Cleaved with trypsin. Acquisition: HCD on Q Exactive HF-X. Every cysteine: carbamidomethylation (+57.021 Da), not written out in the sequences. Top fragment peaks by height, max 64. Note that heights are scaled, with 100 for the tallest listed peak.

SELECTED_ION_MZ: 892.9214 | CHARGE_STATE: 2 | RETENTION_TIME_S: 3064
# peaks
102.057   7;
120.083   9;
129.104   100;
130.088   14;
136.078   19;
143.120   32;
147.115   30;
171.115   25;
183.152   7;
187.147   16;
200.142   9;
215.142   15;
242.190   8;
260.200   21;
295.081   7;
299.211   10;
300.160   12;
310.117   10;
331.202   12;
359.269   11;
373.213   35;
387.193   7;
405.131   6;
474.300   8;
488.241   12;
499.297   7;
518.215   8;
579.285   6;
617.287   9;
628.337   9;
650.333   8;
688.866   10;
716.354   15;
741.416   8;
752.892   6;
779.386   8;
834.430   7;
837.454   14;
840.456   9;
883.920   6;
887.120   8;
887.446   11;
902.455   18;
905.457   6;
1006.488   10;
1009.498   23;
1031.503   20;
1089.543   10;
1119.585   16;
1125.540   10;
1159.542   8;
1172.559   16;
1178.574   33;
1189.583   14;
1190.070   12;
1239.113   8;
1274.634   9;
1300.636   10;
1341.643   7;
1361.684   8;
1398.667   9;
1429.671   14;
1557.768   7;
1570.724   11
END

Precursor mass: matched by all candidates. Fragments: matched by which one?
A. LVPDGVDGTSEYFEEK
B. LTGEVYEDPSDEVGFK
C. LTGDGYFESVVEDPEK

The answer is C, LTGDGYFESVVEDPEK. Number of matched b and y ions: 1 for A, 2 for B and 12 for C.

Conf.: probable, 90%
Explained peaks:
y1 147.115
y3 373.213
y4 488.241
y5 617.287
y6 716.354
y8 902.455
y9 1031.503
y10 1178.574
y11 1341.643
y12 1398.667
y14 1570.724
b2 215.142
b4 387.193
y1-H2O 129.104
y1-NH3 130.088
a2 187.147
prec-H2O++ 883.920
Imm-E 102.057
Imm-F 120.083
Imm-Y 136.078
Probably mixed in: KAVEAEYNTLKEQYGDSFEDVLK [z=3] - b2 200.142, y2 260.200, b3 299.211, y3 359.269, y4 474.300, b5 499.297, b6 628.337, y9 1009.498, b10 1119.585, y10 1172.559, y12 1429.671, y13 1557.768